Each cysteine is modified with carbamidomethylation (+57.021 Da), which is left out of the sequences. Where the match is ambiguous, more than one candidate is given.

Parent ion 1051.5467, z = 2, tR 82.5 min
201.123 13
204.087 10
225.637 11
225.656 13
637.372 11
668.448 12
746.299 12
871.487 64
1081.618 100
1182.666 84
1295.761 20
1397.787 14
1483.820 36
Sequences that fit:
- ISSDSESTITPLPHMFVIK: 90%
Modifications: none
Elemental formula: C94H152N22O30S
Calculated mass: 2101.0765 Da
Precursor error: +1.1 ppm
Intensity explained: 82%
Bond coverage: 7 of 18
Protein: Succinate dehydrogenase [ubiquinone] iron-sulfur subunit, mitochondrial (LOC100736507, D2KQI9)
Protein's organism: Solanum lycopersicum
Order not shown by the fragments: I1-S2, S3-E6, S7-T8, P11-L12, P13-H14, M15-K19
Explained peaks:
637.37 → y5
871.49 → y7
1081.62 → y9
1182.67 → y10
1295.76 → y11
1483.82 → y13
201.12 → b2

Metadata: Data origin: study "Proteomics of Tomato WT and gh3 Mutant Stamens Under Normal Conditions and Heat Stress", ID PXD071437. Sampled organism(s): Solanum lycopersicum. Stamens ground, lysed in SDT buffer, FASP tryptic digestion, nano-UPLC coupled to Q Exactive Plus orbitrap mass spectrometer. Sample details: strain: Micro-Tom; material: stamens from 10 mm floral buds. Digestion protease: trypsin.